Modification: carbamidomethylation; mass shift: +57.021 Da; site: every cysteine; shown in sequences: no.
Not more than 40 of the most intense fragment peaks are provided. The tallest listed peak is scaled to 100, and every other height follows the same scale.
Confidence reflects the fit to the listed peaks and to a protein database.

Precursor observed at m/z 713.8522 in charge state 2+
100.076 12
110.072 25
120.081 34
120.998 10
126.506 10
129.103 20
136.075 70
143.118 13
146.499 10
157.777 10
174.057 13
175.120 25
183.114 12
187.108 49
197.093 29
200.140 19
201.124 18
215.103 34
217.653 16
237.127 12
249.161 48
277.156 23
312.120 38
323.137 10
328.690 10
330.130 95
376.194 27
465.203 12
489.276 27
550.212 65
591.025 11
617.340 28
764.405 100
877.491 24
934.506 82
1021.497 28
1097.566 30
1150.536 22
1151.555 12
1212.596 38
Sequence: [Delta:H(2)C(2)]-STDYGIFQINSR, probability 85%
Modifications: an acetaldehyde adduct on the N-terminus
Calculated monoisotopic mass: 1425.6888 Da
Intensity explained: 68%
Backbone bonds with an ion: 9 of 11
Protein's organism: Homo sapiens
Marked peaks: 120.081 imm. F | 136.075 imm. Y | 175.120 y1 | 187.108 a2 | 197.093 b2-18 | 215.103 b2 | 312.120 b3-18 | 330.130 b3 | 376.194 y3 | 489.276 y4 | 550.212 b5 | 617.340 y5 | 764.405 y6 | 877.491 y7 | 934.506 y8 | 1097.566 y9 | 1212.596 y10

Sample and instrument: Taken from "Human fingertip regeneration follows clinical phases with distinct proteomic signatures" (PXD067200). Species sampled: Homo sapiens. Proteins were cut into peptides with trypsin. Instrument for these spectra: Q Exactive HF.